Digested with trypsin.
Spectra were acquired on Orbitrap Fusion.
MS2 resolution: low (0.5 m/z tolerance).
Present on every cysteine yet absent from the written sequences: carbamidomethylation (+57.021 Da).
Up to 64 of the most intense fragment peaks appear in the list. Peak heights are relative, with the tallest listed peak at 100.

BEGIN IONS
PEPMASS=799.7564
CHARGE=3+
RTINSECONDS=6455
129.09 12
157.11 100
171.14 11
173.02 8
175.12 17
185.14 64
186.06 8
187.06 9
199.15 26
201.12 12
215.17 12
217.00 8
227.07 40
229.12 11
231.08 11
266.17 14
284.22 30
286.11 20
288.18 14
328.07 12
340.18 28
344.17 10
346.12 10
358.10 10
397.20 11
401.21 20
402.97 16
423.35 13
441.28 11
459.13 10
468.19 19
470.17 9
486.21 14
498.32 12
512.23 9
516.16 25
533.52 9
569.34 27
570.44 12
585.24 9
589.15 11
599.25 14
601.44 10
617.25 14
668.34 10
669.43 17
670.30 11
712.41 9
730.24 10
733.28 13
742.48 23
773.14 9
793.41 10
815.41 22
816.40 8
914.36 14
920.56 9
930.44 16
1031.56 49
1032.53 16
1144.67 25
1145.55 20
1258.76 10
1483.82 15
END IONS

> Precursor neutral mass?
2396.247 Da; that is (m/z − 1.00728) times 3.

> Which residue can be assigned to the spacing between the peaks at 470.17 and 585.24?
Gap of 115.07 observed, consistent with residue mass 115.03 for aspartate (D).

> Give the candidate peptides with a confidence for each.
1. AIIGDDDLTPEILTDFVTALHK (0.99)

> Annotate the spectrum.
{"284.22": "y2", "397.20": "y3", "199.15": "y3 2+", "468.19": "y4", "569.34": "y5", "668.34": "y6", "815.41": "y7", "930.44": "y8", "1031.56": "y9", "1144.67": "y10", "1483.82": "y13", "742.48": "y13 2+", "185.14": "b2", "470.17": "b5", "585.24": "b6", "914.36": "b9", "129.09": "y1-H2O", "266.17": "y2-H2O", "157.11": "a2", "570.44": "y5 isotope", "816.40": "y7 isotope", "1032.53": "y9 isotope", "1145.55": "y10 isotope"}